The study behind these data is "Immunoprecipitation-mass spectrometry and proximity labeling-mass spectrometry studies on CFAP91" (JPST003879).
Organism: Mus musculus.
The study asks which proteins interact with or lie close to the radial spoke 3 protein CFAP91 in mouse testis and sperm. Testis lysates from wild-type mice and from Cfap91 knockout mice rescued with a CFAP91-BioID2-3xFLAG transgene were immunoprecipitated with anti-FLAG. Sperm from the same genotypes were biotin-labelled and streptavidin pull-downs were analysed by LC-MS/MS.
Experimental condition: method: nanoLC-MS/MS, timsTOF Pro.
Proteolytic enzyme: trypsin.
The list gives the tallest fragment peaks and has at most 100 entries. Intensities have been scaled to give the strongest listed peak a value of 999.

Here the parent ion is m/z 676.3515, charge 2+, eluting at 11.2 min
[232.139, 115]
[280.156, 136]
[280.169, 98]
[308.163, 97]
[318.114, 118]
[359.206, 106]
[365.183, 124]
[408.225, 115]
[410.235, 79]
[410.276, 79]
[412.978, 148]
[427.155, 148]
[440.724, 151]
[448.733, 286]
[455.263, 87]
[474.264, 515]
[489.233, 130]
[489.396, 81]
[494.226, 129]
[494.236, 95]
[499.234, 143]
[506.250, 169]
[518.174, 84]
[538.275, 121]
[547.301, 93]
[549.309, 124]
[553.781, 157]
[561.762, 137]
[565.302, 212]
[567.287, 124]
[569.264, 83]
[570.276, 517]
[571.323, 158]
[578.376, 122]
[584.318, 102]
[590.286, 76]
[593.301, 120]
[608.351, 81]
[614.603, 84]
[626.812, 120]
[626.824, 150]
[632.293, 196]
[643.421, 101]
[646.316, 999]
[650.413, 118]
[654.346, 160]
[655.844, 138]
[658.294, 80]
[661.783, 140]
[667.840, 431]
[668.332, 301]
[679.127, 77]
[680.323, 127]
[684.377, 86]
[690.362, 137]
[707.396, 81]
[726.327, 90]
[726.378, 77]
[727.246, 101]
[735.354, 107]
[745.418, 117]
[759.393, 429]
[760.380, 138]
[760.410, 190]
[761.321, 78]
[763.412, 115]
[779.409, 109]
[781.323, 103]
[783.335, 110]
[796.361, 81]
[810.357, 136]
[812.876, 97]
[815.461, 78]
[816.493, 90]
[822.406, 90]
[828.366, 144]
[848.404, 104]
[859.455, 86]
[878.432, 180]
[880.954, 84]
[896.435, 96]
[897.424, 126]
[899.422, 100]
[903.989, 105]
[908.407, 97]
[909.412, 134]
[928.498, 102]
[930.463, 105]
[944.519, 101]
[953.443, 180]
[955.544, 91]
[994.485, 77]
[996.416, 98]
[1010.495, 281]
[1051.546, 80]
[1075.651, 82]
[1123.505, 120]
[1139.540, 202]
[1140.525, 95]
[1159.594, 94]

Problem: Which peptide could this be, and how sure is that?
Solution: VIENHLGDLEGR (confidence 99%)

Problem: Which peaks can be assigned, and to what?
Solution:
y2	232.139
y8 2+	448.733
y4	474.264
internal IENH	494.236
y10-NH3 2+	561.762
a5	565.302
y10 2+	570.276
b5	593.301
y11 2+	626.812
y6	646.316
p-NH3 2+	667.840
y7	759.393
b7	763.412
b8	878.432
y9	1010.495
y10	1139.540

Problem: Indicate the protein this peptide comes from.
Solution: Cilia- and flagella-associated protein 91 (Cfap91, Q8BRC6), residues 562 to 573.

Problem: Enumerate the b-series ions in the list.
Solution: b5, b7 and b8.